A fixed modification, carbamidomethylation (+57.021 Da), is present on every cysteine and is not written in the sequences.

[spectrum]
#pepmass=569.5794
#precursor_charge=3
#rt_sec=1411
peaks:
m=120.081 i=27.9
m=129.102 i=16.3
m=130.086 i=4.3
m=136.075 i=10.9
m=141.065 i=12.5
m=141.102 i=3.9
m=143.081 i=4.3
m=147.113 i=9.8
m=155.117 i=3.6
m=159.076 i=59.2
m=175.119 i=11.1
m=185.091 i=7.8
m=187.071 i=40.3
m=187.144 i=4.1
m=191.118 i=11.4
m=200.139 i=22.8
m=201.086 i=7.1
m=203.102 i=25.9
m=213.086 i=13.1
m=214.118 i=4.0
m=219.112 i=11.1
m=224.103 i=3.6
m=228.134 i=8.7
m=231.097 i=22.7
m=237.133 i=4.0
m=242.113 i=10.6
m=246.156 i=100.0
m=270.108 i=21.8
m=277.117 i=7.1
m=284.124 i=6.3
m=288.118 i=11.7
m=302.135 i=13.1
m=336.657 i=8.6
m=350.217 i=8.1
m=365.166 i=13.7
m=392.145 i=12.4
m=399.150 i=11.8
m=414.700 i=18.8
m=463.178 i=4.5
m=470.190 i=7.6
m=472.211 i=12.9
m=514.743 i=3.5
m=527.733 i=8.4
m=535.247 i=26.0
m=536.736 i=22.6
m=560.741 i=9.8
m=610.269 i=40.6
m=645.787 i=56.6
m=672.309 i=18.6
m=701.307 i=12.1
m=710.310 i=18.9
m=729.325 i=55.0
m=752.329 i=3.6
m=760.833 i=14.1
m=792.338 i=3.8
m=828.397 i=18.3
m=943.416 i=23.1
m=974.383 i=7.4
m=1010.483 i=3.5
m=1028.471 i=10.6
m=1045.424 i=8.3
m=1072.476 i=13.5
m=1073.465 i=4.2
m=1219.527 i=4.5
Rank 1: DATEAFEDVGHSSDAR (confident, 99%)
Molecular formula: C69H103N21O30 | Calculated mass: 1705.7180 Da | Precursor mass error: -0.9 ppm | Bond coverage: 12 of 15 | Observed mass: 1705.716 Da | Order taken from the database: D1-A2, S12-D14
Peaks accounted for: F immonium = 120.08, a2 = 159.08, y1 = 175.12, b2 = 187.07, internal AF-CO = 191.12, internal EA = 201.09, internal TE-CO = 203.10, internal TE-H2O = 213.09, internal AF = 219.11, internal TE = 231.10, y2 = 246.16, b3-H2O = 270.11, internal FE = 277.12, internal ATE-H2O = 284.12, b3 = 288.12, internal ATE = 302.14, y6++ = 336.66, y7++ = 365.17, internal FED = 392.15, b4-H2O = 399.15, y8++ = 414.70, internal AFED = 463.18, b5-H2O = 470.19, y9++ = 472.21, y10-H2O++ = 527.73, y5 = 535.25, y10++ = 536.74, y11++ = 610.27, y12++ = 645.79, y6 = 672.31, y13-H2O++ = 701.31, y13++ = 710.31, y7 = 729.33, y14++ = 760.83, y8 = 828.40, y9 = 943.42, y11 = 1219.53

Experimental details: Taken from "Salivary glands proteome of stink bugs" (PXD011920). Protease: trypsin. Note that the instrument was Q Exactive Plus.